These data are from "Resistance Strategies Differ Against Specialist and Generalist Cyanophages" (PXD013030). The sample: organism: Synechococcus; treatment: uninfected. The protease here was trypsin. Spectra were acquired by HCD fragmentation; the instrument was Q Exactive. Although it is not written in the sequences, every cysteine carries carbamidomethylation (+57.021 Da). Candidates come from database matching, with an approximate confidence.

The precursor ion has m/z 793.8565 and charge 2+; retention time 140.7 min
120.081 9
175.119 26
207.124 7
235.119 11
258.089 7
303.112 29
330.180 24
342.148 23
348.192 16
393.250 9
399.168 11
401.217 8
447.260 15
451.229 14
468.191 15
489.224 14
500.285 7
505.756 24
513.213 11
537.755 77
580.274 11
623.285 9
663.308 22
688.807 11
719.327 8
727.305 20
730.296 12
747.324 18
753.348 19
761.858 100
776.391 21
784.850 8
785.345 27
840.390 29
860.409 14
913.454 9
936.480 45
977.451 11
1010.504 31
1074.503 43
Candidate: [-17.0265]-QVMGNPHLM[+15.9949]EFER
How sure: very high
Calculated mass: 1585.7017 Da
Mass error: -2.1 ppm
Intensity explained: 80%
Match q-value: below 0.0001
Observed mass: 1585.698 Da
Fragment assignments:
120.081 9 imm. F
175.119 26 y1
207.124 7 internal-PH-CO
235.119 11 internal-PH
258.089 7 ?
303.112 29 internal-MGN
330.180 24 ?
342.148 23 b3
348.192 16 ?
393.250 9 ?
399.168 11 b4
401.217 8 ?
447.260 15 ?
451.229 14 y3
468.191 15 ?
489.224 14 y7(2+)
500.285 7 ?
505.756 24 y8-CH4SO(2+)
513.213 11 b5
537.755 77 y8(2+)
580.274 11 y4
623.285 9 y10(2+)
663.308 22 y5-CH4SO
688.807 11 y11(2+)
719.327 8 a7
727.305 20 y5
730.296 12 b7-NH3
747.324 18 b7
753.348 19 ?
761.858 100 prec-CH4SO(2+)
776.391 21 y6-CH4SO
784.850 8 prec-H2O(2+)
785.345 27 prec-NH3(2+)
840.390 29 y6
860.409 14 b8
913.454 9 y7-CH4SO
936.480 45 ?
977.451 11 y7
1010.504 31 y8-CH4SO
1074.503 43 y8